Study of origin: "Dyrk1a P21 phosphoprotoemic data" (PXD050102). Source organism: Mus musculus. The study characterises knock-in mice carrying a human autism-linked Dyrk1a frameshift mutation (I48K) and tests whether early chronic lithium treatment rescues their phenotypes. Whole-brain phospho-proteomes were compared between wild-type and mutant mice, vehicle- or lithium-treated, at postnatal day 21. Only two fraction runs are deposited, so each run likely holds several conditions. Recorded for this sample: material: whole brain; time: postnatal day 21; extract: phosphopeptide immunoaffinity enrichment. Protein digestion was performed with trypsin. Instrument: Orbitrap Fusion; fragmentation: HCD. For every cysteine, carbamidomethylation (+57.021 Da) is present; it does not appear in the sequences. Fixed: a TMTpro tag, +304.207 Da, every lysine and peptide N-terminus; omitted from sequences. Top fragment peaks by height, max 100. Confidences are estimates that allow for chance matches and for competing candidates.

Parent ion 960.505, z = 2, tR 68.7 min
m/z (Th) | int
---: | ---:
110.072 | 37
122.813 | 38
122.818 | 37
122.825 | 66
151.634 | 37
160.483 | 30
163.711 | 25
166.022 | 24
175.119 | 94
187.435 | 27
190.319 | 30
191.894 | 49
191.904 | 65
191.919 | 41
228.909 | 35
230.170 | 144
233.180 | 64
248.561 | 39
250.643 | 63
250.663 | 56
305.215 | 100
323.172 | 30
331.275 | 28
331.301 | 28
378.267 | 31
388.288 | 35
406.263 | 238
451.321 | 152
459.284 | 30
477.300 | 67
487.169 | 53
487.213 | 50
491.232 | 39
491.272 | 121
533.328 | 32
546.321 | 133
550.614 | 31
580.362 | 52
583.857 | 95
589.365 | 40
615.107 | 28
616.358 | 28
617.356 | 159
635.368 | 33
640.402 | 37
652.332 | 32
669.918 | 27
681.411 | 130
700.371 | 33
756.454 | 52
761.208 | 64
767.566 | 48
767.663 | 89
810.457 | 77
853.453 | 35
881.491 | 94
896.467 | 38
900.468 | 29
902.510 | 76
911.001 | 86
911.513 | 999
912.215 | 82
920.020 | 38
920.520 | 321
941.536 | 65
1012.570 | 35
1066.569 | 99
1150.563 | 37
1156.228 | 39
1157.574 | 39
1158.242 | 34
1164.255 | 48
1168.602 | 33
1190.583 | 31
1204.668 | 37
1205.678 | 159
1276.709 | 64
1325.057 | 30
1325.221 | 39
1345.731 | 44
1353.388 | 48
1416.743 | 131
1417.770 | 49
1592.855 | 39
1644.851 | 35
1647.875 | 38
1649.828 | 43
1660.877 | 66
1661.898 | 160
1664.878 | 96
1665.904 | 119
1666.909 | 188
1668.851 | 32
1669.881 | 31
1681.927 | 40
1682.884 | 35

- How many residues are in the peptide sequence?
  12 residues long.

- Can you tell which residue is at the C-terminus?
  K, that is, lysine.

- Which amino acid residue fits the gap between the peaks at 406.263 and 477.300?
  The gap amounts to 71.037; the matching residue is alanine (A) at residue mass 71.037.

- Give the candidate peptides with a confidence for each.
  * TAS(+79.97)APNLAETEK, near certain, 99%

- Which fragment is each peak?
  451.321	y1
580.362	y2
681.411	y3
810.457	y4
881.491	y5
1205.678	y8
1276.709	y9
406.263	b1
477.300	b2
1345.731	y10-H3PO4
546.321	b3-H3PO4
617.356	b4-H3PO4
941.536	b7-H3PO4
1012.570	b8-H3PO4
378.267	a1
911.513	prec-H3PO4^2
305.215	cleaved tag

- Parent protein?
  Liprin-beta-1 (Ppfibp1, Q8C8U0), residues 498 to 509.

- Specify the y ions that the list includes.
  y1, y2, y3, y4, y5, y8 and y9.